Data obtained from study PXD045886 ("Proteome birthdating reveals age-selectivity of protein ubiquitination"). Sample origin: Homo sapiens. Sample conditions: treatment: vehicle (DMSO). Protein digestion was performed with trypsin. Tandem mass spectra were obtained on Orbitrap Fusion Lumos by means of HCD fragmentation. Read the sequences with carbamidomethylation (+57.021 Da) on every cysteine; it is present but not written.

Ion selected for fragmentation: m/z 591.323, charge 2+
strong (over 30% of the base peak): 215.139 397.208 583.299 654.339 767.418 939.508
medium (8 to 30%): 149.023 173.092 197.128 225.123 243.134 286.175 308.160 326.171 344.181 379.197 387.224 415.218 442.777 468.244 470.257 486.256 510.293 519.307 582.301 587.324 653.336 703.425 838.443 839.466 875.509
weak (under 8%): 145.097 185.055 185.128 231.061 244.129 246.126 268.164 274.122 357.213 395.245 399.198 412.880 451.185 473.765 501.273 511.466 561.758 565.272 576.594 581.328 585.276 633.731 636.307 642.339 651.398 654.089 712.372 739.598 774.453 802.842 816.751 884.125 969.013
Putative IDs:
1) EITALAPSTM(ox)K(+4): firm, 99%
PTMs: oxidation on M10 and a SILAC label on K11
Formula: C50H84[2H]4N12O18S
Monoisotopic mass: 1180.6311 Da
Backbone bonds with an ion: 6 of 10
Observed mass: 1180.631 Da
Ion assignments:
583.299: y5
215.139: a2
654.339: y6
939.508: y9
397.208: b4-H2O
767.418: y7
243.134: b2
326.171: b3-H2O
415.218: b4
875.509: y9-CH4SO
510.293: b5-H2O
519.307: y5-CH4SO
703.425: y7-CH4SO
344.181: b3
225.123: b2-H2O
468.244: y4-H2O
470.257: y9++
173.092: int(TA)
486.256: y4
387.224: a4
286.175: int(ITA)
185.128: int(AL)
268.164: int(ITA-H2O)
581.328: b6-H2O
357.213: int(TALA)
145.097: int(TA-CO)